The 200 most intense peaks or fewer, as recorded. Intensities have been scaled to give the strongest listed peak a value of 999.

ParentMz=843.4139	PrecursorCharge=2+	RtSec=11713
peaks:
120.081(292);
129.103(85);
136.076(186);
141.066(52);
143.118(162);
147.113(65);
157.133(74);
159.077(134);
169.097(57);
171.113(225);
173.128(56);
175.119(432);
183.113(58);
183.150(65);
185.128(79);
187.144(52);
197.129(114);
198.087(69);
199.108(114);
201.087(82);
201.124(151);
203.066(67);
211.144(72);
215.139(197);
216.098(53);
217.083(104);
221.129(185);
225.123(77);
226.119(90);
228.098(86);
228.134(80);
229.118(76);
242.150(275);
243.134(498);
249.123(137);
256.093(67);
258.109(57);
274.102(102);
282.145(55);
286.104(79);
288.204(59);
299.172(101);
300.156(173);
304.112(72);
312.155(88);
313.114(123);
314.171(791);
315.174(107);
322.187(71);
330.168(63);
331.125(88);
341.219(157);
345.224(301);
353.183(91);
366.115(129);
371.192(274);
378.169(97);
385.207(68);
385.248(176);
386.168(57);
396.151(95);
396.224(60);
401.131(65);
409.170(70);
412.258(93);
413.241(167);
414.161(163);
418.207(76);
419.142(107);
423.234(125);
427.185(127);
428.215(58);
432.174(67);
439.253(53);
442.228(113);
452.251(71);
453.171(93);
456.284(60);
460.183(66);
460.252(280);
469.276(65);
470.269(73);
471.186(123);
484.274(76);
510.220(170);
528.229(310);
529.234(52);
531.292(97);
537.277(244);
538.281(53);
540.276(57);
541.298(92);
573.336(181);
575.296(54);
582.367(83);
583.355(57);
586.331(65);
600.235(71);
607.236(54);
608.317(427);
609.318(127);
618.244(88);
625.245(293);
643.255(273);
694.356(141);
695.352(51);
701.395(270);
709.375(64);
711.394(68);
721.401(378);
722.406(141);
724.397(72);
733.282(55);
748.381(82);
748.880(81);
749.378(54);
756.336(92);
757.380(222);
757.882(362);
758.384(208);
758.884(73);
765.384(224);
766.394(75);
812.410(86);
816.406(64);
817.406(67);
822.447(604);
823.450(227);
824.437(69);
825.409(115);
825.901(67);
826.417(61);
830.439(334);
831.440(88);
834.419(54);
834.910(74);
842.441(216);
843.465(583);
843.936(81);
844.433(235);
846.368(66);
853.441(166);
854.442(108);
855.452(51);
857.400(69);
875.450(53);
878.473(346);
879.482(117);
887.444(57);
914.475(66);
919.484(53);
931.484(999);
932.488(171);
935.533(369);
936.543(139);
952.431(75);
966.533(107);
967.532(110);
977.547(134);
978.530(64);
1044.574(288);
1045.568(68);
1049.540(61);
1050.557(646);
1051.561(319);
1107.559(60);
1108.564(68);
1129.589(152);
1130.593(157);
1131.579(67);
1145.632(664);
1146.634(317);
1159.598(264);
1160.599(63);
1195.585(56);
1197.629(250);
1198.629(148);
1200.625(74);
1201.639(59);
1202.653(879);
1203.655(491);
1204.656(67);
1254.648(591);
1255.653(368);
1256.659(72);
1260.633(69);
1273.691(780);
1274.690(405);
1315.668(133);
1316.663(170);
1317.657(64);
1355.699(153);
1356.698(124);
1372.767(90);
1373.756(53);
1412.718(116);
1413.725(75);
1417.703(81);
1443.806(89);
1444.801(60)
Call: DGTGTGFDLTLANTFR
Confidence in the match: almost certain, 99%
Mods: none
Error: +4.5 ppm
Share of listed intensity explained: 28%
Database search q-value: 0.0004
Observed mass: 1684.813 Da
Peak annotations: 175.12 y1 | 322.19 y2 | 423.23 y3 | 537.28 y4 | 608.32 y5 | 721.40 y6 | 822.45 y7 | 935.53 y8 | 1050.56 y9 | 1197.63 y10 | 1254.65 y11 | 1355.70 y12 | 1412.72 y13 | 757.38 y14^2+ | 274.10 b3 | 331.13 b4 | 432.17 b5 | 748.38 y14-18^2+ | 256.09 b3-18 | 313.11 b4-18 | 414.16 b5-18 | 471.19 b6-18 | 733.28 b8-18 | 846.37 b9-18 | 198.09 int GTG-18 | 216.10 int GTG | 299.17 int LAN | 312.16 int DLT-18 | 330.17 int DLT | 120.08 imm. F | 538.28 y4 13C | 609.32 y5 13C | 722.41 y6 13C | 748.88 y14-18^2+ 13C | 749.38 y14-18^2+ 13C2 | 757.88 y14^2+ 13C | 758.38 y14^2+ 13C2 | 758.88 y14^2+ 13C3 | 823.45 y7 13C | 936.54 y8 13C | 1051.56 y9 13C | 1198.63 y10 13C | 1255.65 y11 13C | 1256.66 y11 13C2 | 1356.70 y12 13C | 1413.73 y13 13C

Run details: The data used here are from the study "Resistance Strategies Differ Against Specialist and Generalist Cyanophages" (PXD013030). Sample conditions: organism: Synechococcus; treatment: cyanophage infection. Cleaved with trypsin. Setup: Q Exactive, HCD.